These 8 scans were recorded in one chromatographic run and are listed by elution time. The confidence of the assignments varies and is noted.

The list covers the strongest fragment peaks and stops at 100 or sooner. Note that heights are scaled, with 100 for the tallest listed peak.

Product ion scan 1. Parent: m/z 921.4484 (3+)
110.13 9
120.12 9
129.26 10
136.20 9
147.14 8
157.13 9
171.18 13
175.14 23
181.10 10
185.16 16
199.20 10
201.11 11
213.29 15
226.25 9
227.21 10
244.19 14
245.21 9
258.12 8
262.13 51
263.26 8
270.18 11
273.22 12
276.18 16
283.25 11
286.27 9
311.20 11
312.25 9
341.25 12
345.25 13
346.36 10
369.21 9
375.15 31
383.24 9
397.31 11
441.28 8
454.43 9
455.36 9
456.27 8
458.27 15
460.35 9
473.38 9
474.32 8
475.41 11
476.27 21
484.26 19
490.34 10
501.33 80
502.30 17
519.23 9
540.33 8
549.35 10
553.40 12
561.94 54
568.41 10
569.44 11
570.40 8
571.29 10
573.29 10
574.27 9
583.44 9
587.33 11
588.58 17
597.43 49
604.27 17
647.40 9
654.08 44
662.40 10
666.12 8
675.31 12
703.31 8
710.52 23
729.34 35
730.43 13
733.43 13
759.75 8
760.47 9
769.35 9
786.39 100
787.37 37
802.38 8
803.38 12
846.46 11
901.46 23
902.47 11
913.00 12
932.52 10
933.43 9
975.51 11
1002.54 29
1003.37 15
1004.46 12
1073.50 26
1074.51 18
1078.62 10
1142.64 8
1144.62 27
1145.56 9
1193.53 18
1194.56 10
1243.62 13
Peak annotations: y1+ 175.14, y22++ 1243.62, b2+ 276.18, b4+ 490.34, b5+ 604.27, b6+ 703.31, b7+ 760.47, b16++ 901.46, y1-H2O+ 157.13, b5-NH3+ 587.33, immonium H 110.13, immonium F 120.12
Best match: QFTINVGRDGTIHQFSAVEQDDQR selected as M+1 (0.98)

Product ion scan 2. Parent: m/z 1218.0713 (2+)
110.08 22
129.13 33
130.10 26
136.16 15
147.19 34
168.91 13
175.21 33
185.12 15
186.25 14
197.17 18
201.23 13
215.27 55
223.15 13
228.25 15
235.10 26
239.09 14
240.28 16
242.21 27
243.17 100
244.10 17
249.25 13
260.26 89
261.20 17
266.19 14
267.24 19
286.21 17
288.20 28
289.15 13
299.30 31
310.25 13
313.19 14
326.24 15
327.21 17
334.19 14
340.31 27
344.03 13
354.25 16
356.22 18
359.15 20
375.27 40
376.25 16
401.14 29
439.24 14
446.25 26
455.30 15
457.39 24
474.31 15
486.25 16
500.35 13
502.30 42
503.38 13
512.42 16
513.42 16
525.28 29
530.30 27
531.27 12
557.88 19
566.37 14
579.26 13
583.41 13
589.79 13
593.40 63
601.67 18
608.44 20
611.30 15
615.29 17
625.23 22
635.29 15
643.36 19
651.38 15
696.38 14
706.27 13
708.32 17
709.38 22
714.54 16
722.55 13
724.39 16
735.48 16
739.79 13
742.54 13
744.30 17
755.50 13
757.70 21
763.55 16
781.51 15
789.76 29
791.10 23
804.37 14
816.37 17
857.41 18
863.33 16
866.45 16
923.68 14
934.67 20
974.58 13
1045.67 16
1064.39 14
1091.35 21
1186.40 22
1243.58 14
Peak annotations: y1+ 147.19, y2+ 260.26, y3+ 375.27, y4+ 446.25, y5+ 593.40, y6+ 708.32, y10+ 1243.58, b2+ 243.17, b3+ 356.22, b4+ 457.39, b6+ 643.36, b7+ 742.54, b8+ 857.41, y1-H2O+ 129.13, y2-H2O+ 242.21, b4-H2O+ 439.24, b7-H2O+ 724.39, a2+ 215.27, a7+ 714.54, immonium H 110.08
Best match: LEITGEVDPHTGW(diox)IM(ox)DFADLK (0.85)

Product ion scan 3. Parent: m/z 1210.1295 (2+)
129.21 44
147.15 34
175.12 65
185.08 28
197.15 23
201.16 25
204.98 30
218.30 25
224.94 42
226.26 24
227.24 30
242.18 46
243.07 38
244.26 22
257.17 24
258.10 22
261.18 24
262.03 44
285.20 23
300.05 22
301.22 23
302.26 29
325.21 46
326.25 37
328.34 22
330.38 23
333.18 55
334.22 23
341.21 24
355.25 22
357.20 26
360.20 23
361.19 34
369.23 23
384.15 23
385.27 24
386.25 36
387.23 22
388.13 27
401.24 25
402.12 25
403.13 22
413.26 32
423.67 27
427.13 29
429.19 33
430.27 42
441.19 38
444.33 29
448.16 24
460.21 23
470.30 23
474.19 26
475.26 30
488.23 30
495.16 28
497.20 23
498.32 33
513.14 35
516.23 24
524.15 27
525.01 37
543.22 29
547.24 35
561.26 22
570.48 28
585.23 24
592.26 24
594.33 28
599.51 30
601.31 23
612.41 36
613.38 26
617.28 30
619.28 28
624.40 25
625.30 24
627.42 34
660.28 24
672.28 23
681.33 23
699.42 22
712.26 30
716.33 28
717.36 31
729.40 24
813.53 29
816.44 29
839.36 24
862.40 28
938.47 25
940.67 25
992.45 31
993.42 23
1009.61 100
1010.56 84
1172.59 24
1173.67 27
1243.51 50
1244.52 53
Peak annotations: y1+ 175.12, y4+ 488.23, y7+ 813.53, y9+ 1009.61, y10+ 1172.59, y11+ 1243.51, b2+ 204.98, b3+ 262.03, b4+ 361.19, b5+ 448.16, b6+ 561.26, b8+ 862.40, y2-NH3+ 257.17, y3-H2O+ 357.20, y4-H2O+ 470.30, b5-H2O+ 430.27, b6-H2O+ 543.22, b7-H2O+ 729.40, a4+ 333.18
Best match: M(ox)GGVSLWDLTVAYPVTSHLTVR selected as M+1 (0.99)

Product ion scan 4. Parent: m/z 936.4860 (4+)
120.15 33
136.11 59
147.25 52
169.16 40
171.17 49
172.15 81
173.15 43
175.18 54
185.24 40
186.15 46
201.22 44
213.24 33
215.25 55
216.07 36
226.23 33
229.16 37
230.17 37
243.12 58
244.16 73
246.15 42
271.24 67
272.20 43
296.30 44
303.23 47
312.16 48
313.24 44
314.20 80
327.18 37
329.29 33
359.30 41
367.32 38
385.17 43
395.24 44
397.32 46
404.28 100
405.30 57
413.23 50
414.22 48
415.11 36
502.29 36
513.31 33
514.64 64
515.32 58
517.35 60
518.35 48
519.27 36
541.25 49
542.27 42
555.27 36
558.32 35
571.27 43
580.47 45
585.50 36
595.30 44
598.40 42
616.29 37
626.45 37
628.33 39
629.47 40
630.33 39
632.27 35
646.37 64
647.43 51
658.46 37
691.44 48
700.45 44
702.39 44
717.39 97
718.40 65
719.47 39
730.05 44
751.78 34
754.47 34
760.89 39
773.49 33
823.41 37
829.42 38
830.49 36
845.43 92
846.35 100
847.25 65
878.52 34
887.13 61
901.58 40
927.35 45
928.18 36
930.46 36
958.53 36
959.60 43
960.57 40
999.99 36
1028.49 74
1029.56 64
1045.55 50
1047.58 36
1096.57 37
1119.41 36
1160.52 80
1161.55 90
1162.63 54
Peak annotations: y1+ 147.25, y3+ 359.30, y6+ 702.39, y9+ 1028.49, b2+ 172.15, b3+ 271.24, b17++ 901.58, a3+ 243.12, immonium F 120.15
Best match: GNVVNLSLGFSHPVDHQLPAGITAEC(cam)PTQTEIVLK selected as M+1 (0.25); or GN(deam)VVNLSLGFSHPVDHQLPAGITAEC(cam)PTQTEIVLK (0.10); or GNVVN(deam)LSLGFSHPVDHQLPAGITAEC(cam)PTQTEIVLK (0.10)

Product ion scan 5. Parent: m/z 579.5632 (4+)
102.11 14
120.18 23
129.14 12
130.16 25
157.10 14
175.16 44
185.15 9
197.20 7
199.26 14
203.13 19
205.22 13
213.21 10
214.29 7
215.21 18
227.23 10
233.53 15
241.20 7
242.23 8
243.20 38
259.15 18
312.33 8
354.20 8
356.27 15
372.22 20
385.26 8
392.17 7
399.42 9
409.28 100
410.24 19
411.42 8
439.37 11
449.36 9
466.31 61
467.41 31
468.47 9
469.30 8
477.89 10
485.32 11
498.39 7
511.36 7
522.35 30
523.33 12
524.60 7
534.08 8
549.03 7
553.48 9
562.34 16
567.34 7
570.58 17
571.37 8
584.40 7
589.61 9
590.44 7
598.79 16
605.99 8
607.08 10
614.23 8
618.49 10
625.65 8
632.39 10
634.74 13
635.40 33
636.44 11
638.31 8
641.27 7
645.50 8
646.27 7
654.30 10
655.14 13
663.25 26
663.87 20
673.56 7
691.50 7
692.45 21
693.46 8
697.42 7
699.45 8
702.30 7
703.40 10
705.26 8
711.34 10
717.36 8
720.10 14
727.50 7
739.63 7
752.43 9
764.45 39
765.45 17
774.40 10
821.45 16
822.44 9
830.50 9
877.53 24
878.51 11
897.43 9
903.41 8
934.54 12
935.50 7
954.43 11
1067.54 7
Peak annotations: no ion series assigned
Best match: no confident match

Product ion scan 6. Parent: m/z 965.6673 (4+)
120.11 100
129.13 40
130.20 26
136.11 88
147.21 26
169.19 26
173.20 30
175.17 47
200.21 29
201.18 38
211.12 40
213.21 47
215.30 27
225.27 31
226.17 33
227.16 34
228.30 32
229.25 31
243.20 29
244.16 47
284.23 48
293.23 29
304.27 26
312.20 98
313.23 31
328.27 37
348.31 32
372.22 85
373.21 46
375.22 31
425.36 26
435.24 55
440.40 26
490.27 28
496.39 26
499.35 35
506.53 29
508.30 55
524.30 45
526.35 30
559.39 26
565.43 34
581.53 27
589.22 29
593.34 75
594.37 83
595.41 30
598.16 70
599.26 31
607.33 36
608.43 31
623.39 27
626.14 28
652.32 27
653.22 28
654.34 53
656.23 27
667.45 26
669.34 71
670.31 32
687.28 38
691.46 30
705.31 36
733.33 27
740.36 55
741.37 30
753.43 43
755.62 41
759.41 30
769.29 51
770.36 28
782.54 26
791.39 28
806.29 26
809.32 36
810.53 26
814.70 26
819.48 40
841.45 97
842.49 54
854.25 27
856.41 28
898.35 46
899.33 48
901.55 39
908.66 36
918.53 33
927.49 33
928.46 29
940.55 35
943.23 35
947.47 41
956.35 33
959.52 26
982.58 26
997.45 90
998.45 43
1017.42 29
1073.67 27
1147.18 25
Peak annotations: y1+ 147.21, y3+ 348.31, y4+ 435.24, y5+ 598.16, y6+ 669.34, y7+ 740.36, y8+ 841.45, y9+ 940.55, y10+ 997.45, b2+ 243.20, b7+ 809.32, b17++ 901.55, b19++ 1017.42, y1-H2O+ 129.13, y6-NH3+ 652.32, b7-H2O+ or b15++ 791.39, immonium F 120.11, immonium Y 136.11, y5+ M+1 599.26, y6+ M+1 670.31, y7+ M+1 741.37, y8+ M+1 842.49, y10+ M+1 998.45
Best match: NQDNHSINSQN(deam)GDGVGYTMAYEFDGFGVTAAYSNSK (0.35); or N(deam)QDNHSINSQNGDGVGYTMAYEFDGFGVTAAYSNSK (0.15); or NQDNHSINSQNGDGVGYTMAYEFDGFGVTAAYSNSK selected as M+1 (0.10); or NQDN(deam)HSINSQNGDGVGYTMAYEFDGFGVTAAYSNSK (0.05)

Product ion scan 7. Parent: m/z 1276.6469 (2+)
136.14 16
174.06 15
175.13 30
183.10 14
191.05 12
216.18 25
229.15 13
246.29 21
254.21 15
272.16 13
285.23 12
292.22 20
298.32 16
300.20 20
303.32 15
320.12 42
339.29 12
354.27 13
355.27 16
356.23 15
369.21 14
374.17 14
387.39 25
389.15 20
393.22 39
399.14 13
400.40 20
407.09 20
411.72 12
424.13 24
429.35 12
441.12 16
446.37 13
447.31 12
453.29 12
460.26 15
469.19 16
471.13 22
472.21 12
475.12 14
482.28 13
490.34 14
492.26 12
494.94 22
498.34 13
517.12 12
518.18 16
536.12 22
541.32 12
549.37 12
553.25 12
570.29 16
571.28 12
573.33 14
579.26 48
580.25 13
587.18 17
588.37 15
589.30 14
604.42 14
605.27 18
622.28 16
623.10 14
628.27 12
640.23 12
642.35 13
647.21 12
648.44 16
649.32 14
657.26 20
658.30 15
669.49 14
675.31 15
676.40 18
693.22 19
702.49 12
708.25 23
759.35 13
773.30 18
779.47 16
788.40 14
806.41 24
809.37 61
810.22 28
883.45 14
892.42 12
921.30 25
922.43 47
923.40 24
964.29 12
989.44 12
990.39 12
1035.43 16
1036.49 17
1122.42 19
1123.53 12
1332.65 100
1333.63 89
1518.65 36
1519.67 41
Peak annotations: y1+ 175.13, y2+ 246.29, y3+ 393.22, y4+ 492.26, y5+ 579.26, y6+ 708.25, y7+ 809.37, y8+ 922.43, y9+ 1035.43, y10+ 1122.42, y12+ 1332.65, y14+ 1518.65, b2+ 320.12, b3+ 407.09, b5+ 622.28, b6+ 693.22, b7+ 806.41, b8+ 921.30, b3-H2O+ 389.15, b4-H2O+ 517.12, b4-NH3+ 518.18, b5-NH3+ 605.27, b6-H2O+ 675.31, b7-H2O+ 788.40, a1+ 191.05, a2+ 292.22, y5+ M+1 580.25, y7+ M+1 810.22, y8+ M+1 923.40, y10+ M+1 1123.53, y12+ M+1 1333.63, y14+ M+1 1519.67
Best match: W(diox)TSQSALDLGEPLSLITESVFAR (0.85)

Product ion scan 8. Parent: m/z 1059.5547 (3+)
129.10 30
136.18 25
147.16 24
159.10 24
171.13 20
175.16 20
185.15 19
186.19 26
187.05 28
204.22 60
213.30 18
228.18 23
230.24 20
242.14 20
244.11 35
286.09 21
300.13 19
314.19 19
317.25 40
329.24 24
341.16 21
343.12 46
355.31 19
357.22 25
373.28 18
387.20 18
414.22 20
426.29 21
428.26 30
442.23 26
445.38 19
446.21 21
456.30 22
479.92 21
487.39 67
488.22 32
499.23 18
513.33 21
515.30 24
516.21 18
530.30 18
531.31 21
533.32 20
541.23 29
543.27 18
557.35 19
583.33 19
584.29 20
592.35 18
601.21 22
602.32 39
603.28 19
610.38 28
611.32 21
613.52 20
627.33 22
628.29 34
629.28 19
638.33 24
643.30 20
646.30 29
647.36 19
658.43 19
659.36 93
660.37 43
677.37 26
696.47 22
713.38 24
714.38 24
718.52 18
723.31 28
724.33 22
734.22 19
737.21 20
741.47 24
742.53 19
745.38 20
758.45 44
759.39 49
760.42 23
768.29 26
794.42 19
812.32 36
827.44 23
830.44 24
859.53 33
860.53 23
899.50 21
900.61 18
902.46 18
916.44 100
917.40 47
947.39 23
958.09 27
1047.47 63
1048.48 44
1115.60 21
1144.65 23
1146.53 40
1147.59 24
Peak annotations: y1+ 147.16, y2+ 204.22, y3+ 317.25, y5+ 487.39, y5++ 244.11, y6+ 602.32, y7+ 659.36, y8+ 758.45, y9+ 859.53, y10+ 916.44, y11+ 1047.47, y12+ 1146.53, b5+ 533.32, b6+ 646.30, b7+ 759.39, b8+ 830.44, b10+ 1144.65, y1-H2O+ 129.10, y2-NH3+ 187.05, y3-NH3+ 300.13, y6-H2O+ 584.29, y10-NH3+ 899.50, b3-H2O+ 286.09, b4-H2O+ 387.20, b6-H2O+ 628.29, immonium W 159.10, y6+ M+1 603.28, y7+ M+1 660.37, b7+ M+1 760.42, y9+ M+1 860.53, y10+ M+1 917.40, y11+ M+1 1048.48, y12+ M+1 1147.59
Best match: TTTTQLLAQWSQLLGETSAVMGTVGN(deam)GLLGK (0.95)

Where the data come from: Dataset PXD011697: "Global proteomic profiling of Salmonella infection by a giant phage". Taxon: Salmonella phage SPN3US. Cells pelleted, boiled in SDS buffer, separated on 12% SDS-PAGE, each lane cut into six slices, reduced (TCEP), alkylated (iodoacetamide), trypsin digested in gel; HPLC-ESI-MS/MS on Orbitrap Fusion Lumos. Recorded for this sample: material: cells; medium: M9CA medium with glucose. The sample was digested using trypsin. Data were collected on Orbitrap Fusion Lumos. Expect fragment mass errors of up to 0.5 m/z.